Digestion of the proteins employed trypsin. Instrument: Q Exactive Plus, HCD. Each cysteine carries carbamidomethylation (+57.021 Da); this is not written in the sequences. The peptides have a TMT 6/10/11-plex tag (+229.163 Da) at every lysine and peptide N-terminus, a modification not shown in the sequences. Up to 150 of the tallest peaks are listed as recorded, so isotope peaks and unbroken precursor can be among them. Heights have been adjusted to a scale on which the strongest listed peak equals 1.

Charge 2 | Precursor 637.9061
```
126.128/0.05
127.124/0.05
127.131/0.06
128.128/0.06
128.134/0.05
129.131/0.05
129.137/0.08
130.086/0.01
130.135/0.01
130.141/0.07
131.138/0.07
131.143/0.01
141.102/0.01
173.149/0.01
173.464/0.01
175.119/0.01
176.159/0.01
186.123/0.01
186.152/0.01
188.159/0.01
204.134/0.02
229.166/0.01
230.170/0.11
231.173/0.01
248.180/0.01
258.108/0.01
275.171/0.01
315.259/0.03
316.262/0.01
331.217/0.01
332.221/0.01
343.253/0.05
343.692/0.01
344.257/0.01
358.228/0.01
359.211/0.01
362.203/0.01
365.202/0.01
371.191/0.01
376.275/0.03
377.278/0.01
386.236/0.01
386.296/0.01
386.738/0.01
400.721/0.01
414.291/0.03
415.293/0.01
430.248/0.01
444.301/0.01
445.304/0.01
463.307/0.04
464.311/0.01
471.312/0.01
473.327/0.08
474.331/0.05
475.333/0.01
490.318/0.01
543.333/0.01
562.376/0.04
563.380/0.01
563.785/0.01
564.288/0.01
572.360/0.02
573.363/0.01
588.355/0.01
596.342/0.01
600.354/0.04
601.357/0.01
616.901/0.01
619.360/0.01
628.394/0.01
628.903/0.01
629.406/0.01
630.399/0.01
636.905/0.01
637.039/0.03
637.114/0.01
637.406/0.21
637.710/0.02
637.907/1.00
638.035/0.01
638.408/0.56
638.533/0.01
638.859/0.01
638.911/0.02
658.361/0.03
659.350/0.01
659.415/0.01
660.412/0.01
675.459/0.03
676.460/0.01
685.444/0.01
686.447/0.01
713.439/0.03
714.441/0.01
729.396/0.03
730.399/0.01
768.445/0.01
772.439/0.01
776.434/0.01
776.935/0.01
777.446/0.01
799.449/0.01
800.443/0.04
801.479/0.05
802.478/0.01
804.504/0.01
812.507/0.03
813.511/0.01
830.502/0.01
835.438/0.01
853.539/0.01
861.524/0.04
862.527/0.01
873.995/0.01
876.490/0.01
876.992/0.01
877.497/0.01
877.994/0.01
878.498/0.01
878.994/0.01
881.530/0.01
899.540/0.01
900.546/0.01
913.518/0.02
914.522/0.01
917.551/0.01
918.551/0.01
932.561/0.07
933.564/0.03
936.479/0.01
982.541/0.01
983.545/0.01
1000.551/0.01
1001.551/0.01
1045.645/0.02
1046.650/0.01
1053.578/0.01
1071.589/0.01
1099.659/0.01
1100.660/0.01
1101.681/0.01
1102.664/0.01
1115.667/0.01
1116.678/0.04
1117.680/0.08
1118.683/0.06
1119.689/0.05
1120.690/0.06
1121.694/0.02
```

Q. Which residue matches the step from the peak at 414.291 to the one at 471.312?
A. The two peaks differ by 57.021; this matches glycine (G), residue mass 57.021.

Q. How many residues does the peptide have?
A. Its length is 8 residues.

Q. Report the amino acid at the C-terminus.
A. Lysine, written K.

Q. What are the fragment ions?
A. 637.907: precursor^2 | 638.408: precursor^2 isotope | 230.170: whole tag | 129.137: reporter ion | 130.141: reporter ion | 131.138: reporter ion | 932.561: y7 | 127.131: reporter ion | 128.128: reporter ion | 343.253: b1 | 126.128: reporter ion | 128.134: reporter ion | 129.131: reporter ion | 127.124: reporter ion | 600.354: b4 | 861.524: y6 | 463.307: y2 | 562.376: y3 | 713.439: b5 | 315.259: a1 | 376.275: y1 | 933.564: y7 isotope | 414.291: b2 | 812.507: b6 | 675.459: y4 | 638.911: precursor^2 2nd isotope | 572.360: a4 | 862.527: y6 isotope | 628.903: precursor-H2O^2 | 899.540: b7 | 685.444: a5 | 471.312: b3 | 601.357: b4 isotope | 231.173: whole tag isotope | 714.441: b5 isotope | 804.504: y5 | 573.363: a4 isotope | 813.511: b6 isotope | 629.406: precursor-H2O^2 isotope | 130.135: reporter ion | 881.530: b7-H2O | 344.257: b1 isotope | 686.447: a5 isotope | 676.460: y4 isotope | 464.311: y2 isotope | 563.380: y3 isotope | 386.296: a2 | 377.278: y1 isotope | 415.293: b2 isotope | 371.191: int. AGEI | 900.546: b7 isotope | 131.143: reporter ion | 258.108: int. AGE | 316.262: a1 isotope

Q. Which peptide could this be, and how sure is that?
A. IAGEIVSK
P(correct): 0.99
Next best: none

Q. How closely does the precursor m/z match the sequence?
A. Error -2.7 ppm vs. calculated m/z 637.9078.

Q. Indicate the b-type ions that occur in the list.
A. b1, b2, b3, b4, b5, b6 and b7.

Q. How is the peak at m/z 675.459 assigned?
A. m/z 675.459 represents y4, namely the last 4 residues (IVSK), charge 1+.

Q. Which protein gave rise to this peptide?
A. Putative transcription elongation factor (CTHT_0060860, G0SF55, Chaetomium thermophilum), residues 70 to 77.